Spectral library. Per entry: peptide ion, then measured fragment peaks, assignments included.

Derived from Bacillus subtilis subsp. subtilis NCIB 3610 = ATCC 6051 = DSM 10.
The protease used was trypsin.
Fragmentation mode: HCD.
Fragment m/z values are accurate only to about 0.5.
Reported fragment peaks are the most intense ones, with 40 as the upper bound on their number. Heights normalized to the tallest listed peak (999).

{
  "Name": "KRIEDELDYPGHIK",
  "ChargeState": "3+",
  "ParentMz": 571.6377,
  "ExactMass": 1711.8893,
  "mz": [251.06, 256.05, 260.23, 263.87, 276.28, 292.20, 308.16, 321.90, 358.07, 372.21, 377.34, 386.40, 397.30, 405.14, 419.54, 420.46, 428.89, 442.99, 454.18, 477.24, 500.21, 501.00, 517.09, 527.16, 533.22, 551.24, 552.24, 553.38, 562.67, 568.03, 642.26, 683.19, 714.38, 754.22, 771.28, 772.32, 829.37, 830.37, 999.44, 1000.54],
  "intensity": [224, 94, 127, 88, 213, 363, 82, 197, 141, 128, 228, 167, 154, 254, 108, 85, 343, 118, 234, 87, 363, 120, 88, 132, 88, 999, 205, 151, 110, 167, 323, 82, 329, 86, 368, 111, 362, 95, 421, 211],
  "ann": ["", "", "y2", "", "y5^2", "", "", "b5^2", "y9^3 or y6^2", "", "", "b6^2", "y3", "", "", "", "", "b7^2", "y4", "", "b8^2", "", "", "b4 or y9-H2O^2", "y5-H2O", "y5", "y5 M+1", "", "", "", "b5", "", "y6", "b6-NH3", "b6", "b6 M+1", "y7", "y7 M+1", "b8", "b8 M+1"]
}
P(correct): 99%

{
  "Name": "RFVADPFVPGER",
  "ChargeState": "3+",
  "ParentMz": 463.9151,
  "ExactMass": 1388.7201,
  "mz": [201.08, 229.76, 235.15, 243.13, 245.10, 343.91, 351.21, 361.15, 385.17, 403.19, 413.35, 419.00, 427.46, 436.22, 441.14, 446.19, 447.05, 455.11, 458.19, 459.21, 474.18, 483.97, 492.46, 510.08, 538.21, 539.27, 557.16, 571.21, 580.25, 588.17, 589.25, 590.35, 594.98, 659.16, 663.16, 686.34, 805.28, 806.36, 833.33, 834.45],
  "intensity": [70, 285, 100, 60, 62, 172, 64, 138, 59, 82, 73, 63, 96, 68, 89, 139, 85, 81, 999, 219, 68, 86, 101, 72, 58, 81, 156, 73, 75, 182, 602, 157, 210, 195, 61, 247, 108, 64, 393, 122],
  "ann": ["", "y4^2", "", "", "", "b6^2 or y6-H2O^2", "", "y3", "b3-H2O", "b3", "", "", "", "", "y4-NH3", "a4", "", "", "y4", "y4 M+1", "b4", "", "", "", "", "y5-H2O", "y5", "b5-H2O", "", "", "b5", "b5 M+1", "", "", "", "b6", "", "", "b7", "b7 M+1"]
}
P(correct): 99%

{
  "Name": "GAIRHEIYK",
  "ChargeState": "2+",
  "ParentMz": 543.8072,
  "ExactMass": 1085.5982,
  "mz": [227.25, 246.10, 292.06, 293.10, 299.26, 310.21, 311.17, 318.61, 332.87, 340.20, 341.15, 358.21, 359.18, 360.16, 369.20, 375.34, 380.14, 389.36, 398.27, 423.15, 430.21, 456.99, 470.74, 479.85, 507.27, 509.16, 526.23, 527.15, 535.20, 636.21, 664.26, 665.35, 749.43, 777.37, 778.32, 912.48, 913.49, 940.45, 941.57, 958.44],
  "intensity": [79, 125, 127, 69, 300, 725, 118, 166, 415, 80, 101, 450, 999, 691, 101, 399, 98, 489, 379, 180, 71, 194, 211, 89, 63, 63, 269, 252, 560, 83, 738, 184, 151, 682, 218, 141, 75, 367, 176, 104],
  "ann": ["", "", "y2-H2O", "", "", "y2", "", "", "b6^2", "", "", "", "", "", "", "", "b4-H2O", "b7^2", "b4", "y3", "", "", "b8^2 or y7-H2O^2", "y7^2", "a5", "", "", "", "", "", "b6", "b6 M+1", "a7", "b7", "b7 M+1", "a8", "", "b8", "b8 M+1", "y7"]
}
P(correct): 99%

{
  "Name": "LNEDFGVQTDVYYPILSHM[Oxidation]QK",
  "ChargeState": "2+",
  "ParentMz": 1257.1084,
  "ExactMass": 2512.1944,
  "mz": [228.20, 244.22, 320.15, 357.30, 359.11, 419.10, 422.17, 432.11, 472.09, 495.20, 506.17, 520.13, 530.08, 548.16, 559.17, 574.07, 582.23, 591.13, 619.15, 631.06, 645.10, 646.30, 659.07, 662.12, 676.22, 695.36, 730.19, 747.21, 758.23, 759.35, 775.32, 903.35, 905.44, 906.42, 951.53, 969.41, 970.47, 1068.76, 1132.57, 1133.46],
  "intensity": [240, 137, 118, 102, 214, 121, 240, 106, 314, 148, 136, 94, 101, 147, 260, 121, 285, 128, 117, 117, 116, 593, 95, 148, 208, 291, 105, 140, 210, 471, 223, 108, 572, 168, 103, 999, 250, 252, 419, 138],
  "ann": ["b2", "", "", "", "", "", "y3", "", "b4", "", "", "", "", "", "y4", "", "", "", "b5", "", "", "y5", "", "", "b6", "", "", "", "b7-NH3", "y6", "b7", "b8", "", "", "y8-H2O", "y8", "y8 M+1", "", "y9", "y9 M+1"]
}
P(correct): 99%